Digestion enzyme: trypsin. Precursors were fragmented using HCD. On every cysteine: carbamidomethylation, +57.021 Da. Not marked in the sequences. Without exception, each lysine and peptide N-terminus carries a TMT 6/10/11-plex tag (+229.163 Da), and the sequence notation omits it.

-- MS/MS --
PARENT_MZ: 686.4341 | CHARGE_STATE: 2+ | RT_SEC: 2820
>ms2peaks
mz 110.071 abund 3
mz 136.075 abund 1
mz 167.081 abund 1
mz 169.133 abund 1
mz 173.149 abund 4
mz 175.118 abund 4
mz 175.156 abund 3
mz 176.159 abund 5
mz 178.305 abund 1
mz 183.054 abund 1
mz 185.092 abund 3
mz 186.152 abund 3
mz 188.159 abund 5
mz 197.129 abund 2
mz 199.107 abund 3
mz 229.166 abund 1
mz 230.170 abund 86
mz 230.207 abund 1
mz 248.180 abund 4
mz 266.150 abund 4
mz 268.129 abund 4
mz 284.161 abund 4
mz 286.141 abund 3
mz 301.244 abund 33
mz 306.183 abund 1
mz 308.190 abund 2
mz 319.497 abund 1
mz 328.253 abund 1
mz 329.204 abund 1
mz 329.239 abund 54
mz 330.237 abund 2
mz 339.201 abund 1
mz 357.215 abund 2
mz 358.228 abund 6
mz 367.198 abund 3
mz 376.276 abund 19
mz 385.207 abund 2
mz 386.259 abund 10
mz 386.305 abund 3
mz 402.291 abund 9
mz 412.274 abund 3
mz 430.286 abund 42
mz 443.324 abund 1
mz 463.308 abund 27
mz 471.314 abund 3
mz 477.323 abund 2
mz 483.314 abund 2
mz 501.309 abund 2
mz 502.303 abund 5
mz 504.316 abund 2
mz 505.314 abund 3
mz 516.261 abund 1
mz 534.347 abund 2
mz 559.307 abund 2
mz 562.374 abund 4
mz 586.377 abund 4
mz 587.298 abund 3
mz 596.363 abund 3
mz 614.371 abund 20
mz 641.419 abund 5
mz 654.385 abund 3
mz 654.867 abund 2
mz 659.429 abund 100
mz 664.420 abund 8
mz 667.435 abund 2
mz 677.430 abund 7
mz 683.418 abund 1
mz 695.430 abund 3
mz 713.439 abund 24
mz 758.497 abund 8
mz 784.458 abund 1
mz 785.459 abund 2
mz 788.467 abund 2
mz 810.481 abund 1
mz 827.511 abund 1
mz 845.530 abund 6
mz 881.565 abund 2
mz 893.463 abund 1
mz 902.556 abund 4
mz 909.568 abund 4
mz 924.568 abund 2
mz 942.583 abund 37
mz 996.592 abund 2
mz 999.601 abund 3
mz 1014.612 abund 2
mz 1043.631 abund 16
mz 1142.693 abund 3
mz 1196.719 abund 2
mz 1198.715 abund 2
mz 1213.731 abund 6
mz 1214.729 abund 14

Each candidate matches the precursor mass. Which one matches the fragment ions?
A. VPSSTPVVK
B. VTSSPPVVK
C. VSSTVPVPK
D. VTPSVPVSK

Choose D, VTPSVPVSK. Count the b and y ions that match: 4 for A, 6 for B, 4 for C and 14 for D.

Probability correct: 0.99
Identified fragments: 659.429 [y(4)], 230.170 [intact tag], 329.239 [b(1)], 430.286 [b(2)], 942.583 [y(7)], 301.244 [a(1)], 463.308 [y(2)], 713.439 [b(5)], 614.371 [b(4)], 376.276 [y(1)], 1043.631 [y(8)], 402.291 [a(2)], 758.497 [y(5)], 677.430 [prec-18^2+], 845.530 [y(6)], 641.419 [y(4)-18], 586.377 [a(4)], 284.161 [int. PSV], 268.129 [int. TPS-18], 562.374 [y(3)], 266.150 [int. PSV-18], 909.568 [b(7)], 199.107 [int. TP], 695.430 [b(5)-18], 412.274 [b(2)-18], 596.363 [b(4)-18], 286.141 [int. TPS], 185.092 [int. PS], 924.568 [y(7)-18], 197.129 [int. VP], 881.565 [a(7)], 385.207 [int. TPSV], 996.592 [b(8)], 169.133 [int. VP-28], 167.081 [int. PS-18]